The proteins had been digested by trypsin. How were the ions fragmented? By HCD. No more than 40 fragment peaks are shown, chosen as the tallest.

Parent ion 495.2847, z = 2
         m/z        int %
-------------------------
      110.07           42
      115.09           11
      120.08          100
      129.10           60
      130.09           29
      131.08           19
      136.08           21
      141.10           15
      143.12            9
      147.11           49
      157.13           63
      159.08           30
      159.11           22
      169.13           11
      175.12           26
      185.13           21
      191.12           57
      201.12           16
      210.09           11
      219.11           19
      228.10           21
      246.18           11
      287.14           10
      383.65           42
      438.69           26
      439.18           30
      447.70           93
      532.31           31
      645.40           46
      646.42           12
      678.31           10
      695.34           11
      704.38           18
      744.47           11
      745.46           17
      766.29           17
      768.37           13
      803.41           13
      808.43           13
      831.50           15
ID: ASSVLSQAVK
P(correct): 0.50
Competing matches: ASSVISQAVK (prob. 0.50)
Fragment annotation (top candidate): 129.10 [y1-H2O]; 130.09 [y1-NH3]; 131.08 [a2]; 147.11 [y1]; 159.08 [b2]; 228.10 [b3-H2O]; 246.18 [y2]; 287.14 [int(SQA)]; 532.31 [y5]; 645.40 [y6]; 831.50 [y8]